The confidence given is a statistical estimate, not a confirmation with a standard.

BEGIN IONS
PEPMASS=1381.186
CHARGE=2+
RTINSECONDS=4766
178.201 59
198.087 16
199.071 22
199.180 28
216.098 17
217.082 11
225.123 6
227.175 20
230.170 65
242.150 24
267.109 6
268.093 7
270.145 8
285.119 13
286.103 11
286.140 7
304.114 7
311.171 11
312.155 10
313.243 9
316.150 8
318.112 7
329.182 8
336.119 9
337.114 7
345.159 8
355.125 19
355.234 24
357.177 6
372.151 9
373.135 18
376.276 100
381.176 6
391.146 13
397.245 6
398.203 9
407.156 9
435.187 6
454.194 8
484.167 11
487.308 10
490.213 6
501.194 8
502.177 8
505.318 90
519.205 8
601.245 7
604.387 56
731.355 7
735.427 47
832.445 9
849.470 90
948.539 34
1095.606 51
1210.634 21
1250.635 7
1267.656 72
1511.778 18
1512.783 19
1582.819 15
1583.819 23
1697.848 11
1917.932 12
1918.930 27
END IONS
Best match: ILQSSSEVGYDAMLGDFVNMVEK[+229.1629] (99%)
Modifications: a TMT 6/10/11-plex tag on K23
Molecular formula: C118[13C]4H194N27[15N]O40S2
Matched intensity: 80%
From protein: 60 kDa heat shock protein, mitochondrial (Hspd1, P63038)
Identified fragments: 198.087 internal QS-H2O; 199.071 internal SE-H2O; 199.180 a2; 216.098 internal QS; 217.082 internal SE; 227.175 b2; 230.170 cleaved tag; 242.150 internal LQ; 286.103 internal SSE-H2O; 286.140 internal EVG; 304.114 internal SSE; 311.171 internal LQS-H2O; 316.150 internal SEV; 318.112 internal DAM; 329.182 internal LQS; 336.119 internal GYD; 345.159 internal VNM; 355.234 b3; 376.276 y1; 391.146 internal SSSE; 407.156 internal GYDA; 435.187 internal VGYD; 487.308 y2-H2O; 505.318 y2; 604.387 y3; 735.427 y4; 832.445 y5-NH3; 849.470 y5; 948.539 y6; 1095.606 y7; 1210.634 y8; 1250.635 y9-NH3; 1267.656 y9; 1511.778 y11; 1512.783 y11 iso1; 1582.819 y12; 1583.819 y12 iso1; 1697.848 y13; 1917.932 y15; 1918.930 y15 iso1

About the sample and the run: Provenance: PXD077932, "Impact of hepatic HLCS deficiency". The sample was sourced from Mus musculus. Sample conditions: run type: fraction series; material: liver; genotype: Hlcs floxed; time: 24 h fasted; tmt mix: eGFP-injected control and iCre-injected Hlcs liver knockout; fraction: 3. Digestion: trypsin. Fragmentation was carried out by HCD, with Orbitrap Fusion Lumos as the instrument.